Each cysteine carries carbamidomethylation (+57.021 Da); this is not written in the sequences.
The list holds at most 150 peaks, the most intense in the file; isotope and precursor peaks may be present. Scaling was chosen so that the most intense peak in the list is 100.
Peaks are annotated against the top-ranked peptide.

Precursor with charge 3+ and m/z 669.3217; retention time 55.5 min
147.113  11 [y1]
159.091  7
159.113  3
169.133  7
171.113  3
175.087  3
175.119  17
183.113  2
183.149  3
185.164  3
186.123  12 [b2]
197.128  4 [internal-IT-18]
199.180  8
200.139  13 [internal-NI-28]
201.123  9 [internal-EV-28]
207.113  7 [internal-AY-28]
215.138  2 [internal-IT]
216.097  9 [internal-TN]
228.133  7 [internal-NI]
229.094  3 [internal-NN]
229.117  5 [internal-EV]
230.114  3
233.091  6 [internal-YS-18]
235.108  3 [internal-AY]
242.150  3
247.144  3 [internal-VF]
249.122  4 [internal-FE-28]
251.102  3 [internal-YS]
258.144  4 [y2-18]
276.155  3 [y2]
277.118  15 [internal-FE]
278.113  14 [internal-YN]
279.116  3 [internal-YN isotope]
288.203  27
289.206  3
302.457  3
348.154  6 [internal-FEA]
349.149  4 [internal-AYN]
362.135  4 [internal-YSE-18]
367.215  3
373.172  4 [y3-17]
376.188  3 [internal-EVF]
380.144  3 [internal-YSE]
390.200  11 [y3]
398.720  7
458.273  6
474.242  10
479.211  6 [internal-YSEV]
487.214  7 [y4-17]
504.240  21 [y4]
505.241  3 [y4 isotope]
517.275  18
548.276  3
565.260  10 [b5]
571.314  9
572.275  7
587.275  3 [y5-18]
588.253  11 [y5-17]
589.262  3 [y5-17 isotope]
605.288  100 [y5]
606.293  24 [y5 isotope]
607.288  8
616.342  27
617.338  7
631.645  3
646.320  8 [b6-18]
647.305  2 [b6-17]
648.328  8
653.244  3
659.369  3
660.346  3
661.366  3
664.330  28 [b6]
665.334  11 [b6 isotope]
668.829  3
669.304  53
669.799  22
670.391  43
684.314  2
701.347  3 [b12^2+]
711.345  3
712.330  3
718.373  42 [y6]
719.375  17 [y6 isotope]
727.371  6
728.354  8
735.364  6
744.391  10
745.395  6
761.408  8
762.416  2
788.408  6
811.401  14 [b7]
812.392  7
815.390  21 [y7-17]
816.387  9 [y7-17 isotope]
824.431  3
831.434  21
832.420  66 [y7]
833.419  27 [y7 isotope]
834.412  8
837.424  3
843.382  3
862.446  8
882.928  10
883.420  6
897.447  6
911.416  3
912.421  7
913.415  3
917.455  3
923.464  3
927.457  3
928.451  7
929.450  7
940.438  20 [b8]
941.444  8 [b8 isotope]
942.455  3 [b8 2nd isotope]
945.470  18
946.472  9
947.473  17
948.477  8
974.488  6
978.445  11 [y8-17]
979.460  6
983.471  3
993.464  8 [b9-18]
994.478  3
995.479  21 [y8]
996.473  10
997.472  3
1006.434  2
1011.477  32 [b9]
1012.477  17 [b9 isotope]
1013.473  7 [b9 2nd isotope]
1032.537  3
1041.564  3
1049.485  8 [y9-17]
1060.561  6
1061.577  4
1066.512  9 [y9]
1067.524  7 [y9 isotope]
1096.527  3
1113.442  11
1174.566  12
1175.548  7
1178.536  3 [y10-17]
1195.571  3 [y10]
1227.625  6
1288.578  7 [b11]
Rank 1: GKYSEVFEAYNITNNEK
Certainty: 0.99
Other contenders: none
Mods: none
Chemical formula: C89H132N22O31
Calculated mass: 2004.9429 Da
Precursor error: +0.2 ppm
Order taken from the database: G1-K2, Y3-E5
Further peaks fit a co-eluting peptide: KKDFEIADLNSQVNDLR/3 at m/z 669.02, with y1 175.119, y2 288.203, y4 517.275, y5 616.342, y7 831.434, y8 945.470, b9 1060.561

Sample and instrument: The sample was obtained from Nasonia vitripennis. The digesting enzyme was trypsin. Instrument | Q Exactive HF.